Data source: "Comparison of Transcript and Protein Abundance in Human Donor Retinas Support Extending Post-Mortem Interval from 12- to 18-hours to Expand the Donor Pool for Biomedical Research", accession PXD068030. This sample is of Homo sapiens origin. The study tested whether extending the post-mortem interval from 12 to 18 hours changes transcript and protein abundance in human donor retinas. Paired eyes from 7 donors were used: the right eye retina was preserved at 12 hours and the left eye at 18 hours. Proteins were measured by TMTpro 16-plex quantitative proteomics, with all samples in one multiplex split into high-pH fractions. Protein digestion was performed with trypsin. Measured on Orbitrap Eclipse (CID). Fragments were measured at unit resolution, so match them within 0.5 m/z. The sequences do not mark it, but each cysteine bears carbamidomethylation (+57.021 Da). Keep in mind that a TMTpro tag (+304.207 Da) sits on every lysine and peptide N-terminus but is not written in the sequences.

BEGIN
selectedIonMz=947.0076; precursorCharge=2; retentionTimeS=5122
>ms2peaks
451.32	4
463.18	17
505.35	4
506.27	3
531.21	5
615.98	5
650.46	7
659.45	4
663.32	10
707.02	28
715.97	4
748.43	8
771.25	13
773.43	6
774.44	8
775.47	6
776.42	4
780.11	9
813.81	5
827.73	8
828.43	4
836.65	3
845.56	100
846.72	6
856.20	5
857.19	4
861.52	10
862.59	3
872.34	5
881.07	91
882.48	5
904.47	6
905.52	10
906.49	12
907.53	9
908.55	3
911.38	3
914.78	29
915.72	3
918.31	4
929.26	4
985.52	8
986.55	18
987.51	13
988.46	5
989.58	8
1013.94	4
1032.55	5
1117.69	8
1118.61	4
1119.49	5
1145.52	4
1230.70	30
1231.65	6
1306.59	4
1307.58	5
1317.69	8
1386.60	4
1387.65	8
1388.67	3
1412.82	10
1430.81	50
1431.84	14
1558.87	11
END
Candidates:
1) QTDVLQQLSIQMAN [very strong]
Calculated mass: 1891.9998 Da
Intensity explained: 30%
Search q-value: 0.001
Protein: Cytoplasmic dynein 1 heavy chain 1 (DYNC1H1, Q14204)
Residues: 1850-1863
Termini: one end was not made by the enzyme
Peaks accounted for:
* 463.18 = y(4)
* 663.32 = y(6)
* 748.43 = b(4)
* 861.52 = b(5)
* 862.59 = b(5)+i
* 904.47 = y(8)
* 989.58 = b(6)
* 1032.55 = y(9)
* 1117.69 = b(7)
* 1118.61 = b(7)+i
* 1145.52 = y(10)
* 1230.70 = b(8)
* 1231.65 = b(8)+i
* 1317.69 = b(9)
* 1412.82 = b(10)-18
* 1430.81 = b(10)
* 1431.84 = b(10)+i
* 1558.87 = b(11)